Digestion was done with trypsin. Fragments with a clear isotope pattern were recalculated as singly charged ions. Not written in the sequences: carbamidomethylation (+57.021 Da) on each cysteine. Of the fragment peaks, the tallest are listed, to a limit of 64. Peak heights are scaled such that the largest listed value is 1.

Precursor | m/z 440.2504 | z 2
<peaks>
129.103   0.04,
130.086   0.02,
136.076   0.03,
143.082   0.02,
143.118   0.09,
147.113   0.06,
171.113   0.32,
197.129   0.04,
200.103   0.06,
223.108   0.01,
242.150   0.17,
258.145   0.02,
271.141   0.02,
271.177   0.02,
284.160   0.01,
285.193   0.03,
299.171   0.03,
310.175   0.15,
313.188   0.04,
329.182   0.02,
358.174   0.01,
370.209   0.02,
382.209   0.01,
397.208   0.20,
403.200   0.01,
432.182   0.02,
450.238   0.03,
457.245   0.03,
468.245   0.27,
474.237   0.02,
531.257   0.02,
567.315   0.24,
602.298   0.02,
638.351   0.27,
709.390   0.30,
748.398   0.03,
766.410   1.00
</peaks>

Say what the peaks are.
147.113 = y1; 310.175 = y2; 397.208 = y3; 468.245 = y4; 567.315 = y5; 284.160 = y5++; 638.351 = y6; 709.390 = y7; 766.410 = y8; 171.113 = b2; 242.150 = b3; 313.188 = b4; 129.103 = y1-H2O; 130.086 = y1-NH3; 450.238 = y4-H2O; 748.398 = y8-H2O; 143.118 = a2; 285.193 = a4; 143.082 = AA internal; 200.103 = GAA internal; 258.145 = VAS internal; 299.171 = GAAV internal; 329.182 = AVAS internal; 136.076 = immonium Y

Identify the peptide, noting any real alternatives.
LGAAVASYK - secure, 99%

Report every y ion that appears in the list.
y1, y2, y3, y4, y5, y6, y7 and y8.

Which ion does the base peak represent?
The signal at m/z 766.410 corresponds to y8, namely the last 8 residues (GAAVASYK), charge 1+.

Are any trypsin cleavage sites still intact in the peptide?
No, none.

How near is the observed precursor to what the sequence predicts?
+0.1 ppm, based on a calculated m/z of 440.2504.